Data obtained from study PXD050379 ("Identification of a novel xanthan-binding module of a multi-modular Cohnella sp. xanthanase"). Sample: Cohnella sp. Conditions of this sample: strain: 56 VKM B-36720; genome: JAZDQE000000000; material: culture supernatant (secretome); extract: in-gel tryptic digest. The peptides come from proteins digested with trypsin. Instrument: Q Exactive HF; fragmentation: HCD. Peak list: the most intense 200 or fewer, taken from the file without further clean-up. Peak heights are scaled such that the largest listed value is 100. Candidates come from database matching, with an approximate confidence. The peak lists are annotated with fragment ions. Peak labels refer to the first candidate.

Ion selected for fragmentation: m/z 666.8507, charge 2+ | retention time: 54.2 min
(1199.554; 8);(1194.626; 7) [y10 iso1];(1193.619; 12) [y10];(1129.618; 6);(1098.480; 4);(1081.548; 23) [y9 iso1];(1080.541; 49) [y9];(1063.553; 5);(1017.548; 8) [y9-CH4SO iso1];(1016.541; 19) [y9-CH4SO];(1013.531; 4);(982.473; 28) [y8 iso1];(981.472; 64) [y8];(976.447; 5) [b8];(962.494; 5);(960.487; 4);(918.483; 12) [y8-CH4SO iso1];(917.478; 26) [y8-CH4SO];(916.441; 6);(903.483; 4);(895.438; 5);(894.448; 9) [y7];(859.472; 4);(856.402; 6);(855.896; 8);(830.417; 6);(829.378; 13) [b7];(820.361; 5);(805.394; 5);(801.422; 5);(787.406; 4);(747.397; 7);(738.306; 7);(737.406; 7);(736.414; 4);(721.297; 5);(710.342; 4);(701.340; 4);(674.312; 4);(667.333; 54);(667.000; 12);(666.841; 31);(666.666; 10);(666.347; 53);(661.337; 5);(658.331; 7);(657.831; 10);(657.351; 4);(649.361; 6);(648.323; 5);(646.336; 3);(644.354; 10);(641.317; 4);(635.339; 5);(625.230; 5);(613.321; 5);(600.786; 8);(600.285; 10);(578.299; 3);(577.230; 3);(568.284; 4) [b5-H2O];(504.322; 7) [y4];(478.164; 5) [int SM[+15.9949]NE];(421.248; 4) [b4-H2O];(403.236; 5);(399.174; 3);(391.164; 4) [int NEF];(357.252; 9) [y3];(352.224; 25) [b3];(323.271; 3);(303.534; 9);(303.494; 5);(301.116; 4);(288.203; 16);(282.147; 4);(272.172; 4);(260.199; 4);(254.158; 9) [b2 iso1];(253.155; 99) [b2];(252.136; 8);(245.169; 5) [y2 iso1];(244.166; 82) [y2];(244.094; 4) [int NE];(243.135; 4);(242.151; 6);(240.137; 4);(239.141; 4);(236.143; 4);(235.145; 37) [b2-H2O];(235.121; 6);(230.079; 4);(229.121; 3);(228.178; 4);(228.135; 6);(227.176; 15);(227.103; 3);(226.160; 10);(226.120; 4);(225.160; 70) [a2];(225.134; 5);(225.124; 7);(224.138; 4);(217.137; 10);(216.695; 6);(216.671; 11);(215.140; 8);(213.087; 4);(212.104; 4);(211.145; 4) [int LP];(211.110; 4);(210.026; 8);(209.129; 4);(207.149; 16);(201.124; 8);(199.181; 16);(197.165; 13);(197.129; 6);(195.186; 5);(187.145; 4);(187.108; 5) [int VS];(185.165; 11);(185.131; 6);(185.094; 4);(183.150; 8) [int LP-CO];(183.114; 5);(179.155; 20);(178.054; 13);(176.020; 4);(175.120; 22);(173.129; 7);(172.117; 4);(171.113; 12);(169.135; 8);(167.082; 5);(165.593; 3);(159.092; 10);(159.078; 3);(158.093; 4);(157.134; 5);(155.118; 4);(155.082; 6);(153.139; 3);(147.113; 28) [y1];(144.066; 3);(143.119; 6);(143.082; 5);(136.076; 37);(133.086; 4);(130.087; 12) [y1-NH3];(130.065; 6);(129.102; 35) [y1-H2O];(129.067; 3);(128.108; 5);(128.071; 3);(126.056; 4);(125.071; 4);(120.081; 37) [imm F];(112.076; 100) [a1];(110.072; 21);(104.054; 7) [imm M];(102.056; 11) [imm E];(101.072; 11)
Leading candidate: [+42.0106]-PLVSM[+15.9949]NEFLPK
Chance of being right: 99%
Close rivals: nothing close
Chemical formula: C61H97N13O18S
Mass error: +5.5 ppm
Intensity explained: 48%
Cleavages seen: 8 of 10
From protein: Class II fructose-1,6-bisphosphate aldolase (fba, A0ABT6TRJ3)
Neutral mass: 1331.687 Da
Residues the ladder does not order: M5-E7